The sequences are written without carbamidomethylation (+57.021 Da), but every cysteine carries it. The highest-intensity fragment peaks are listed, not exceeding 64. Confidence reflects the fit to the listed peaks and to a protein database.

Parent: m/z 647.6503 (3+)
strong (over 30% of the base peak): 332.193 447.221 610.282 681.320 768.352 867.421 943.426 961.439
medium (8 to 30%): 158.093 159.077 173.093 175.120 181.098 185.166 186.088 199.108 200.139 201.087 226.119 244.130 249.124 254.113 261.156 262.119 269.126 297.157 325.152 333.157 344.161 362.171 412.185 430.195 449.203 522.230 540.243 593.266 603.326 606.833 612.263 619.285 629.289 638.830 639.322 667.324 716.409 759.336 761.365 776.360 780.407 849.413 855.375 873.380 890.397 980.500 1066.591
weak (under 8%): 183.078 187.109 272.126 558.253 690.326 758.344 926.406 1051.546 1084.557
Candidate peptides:
1) EAAANTAFNAIVSAYN[Deamidated]ANK | confident
Modified residues: deamidation on N16 | Molecular formula: C84H129N23O30 | Precursor mass error: +0.8 ppm | Share of listed intensity explained: 69% | Cleavages seen: 14 of 18 | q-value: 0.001 | Protein match: Flagellar associated protein (CHLRE_02g081050v5, A0A2K3E0J7) | Protein positions: 218-236 | Neutral mass: 1939.929 Da
Annotation:
158.09 int AN-CO
159.08 int SA
173.09 a2
183.08 b2-H2O
186.09 int AN
187.11 int VS
201.09 b2
244.13 a3
254.11 b3-H2O
261.16 y2
262.12 int FN
272.13 b3
325.15 b4-H2O
332.19 y3
333.16 int AFN
430.20 y4-NH3
447.22 y4
540.24 b6-H2O
558.25 b6
610.28 y5
612.26 b7-NH3
629.29 b7
681.32 y6
758.34 b8-H2O
759.34 b8-NH3
768.35 y7
776.36 b8
849.41 y8-H2O
867.42 y8
873.38 b9-NH3
890.40 b9
943.43 b10-H2O
961.44 b10
980.50 y9
1051.55 y10

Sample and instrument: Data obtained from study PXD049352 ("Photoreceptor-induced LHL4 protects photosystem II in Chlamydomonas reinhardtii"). This sample is of Chlamydomonas reinhardtii origin. Digestion: trypsin. Instrument: Orbitrap Exploris 480.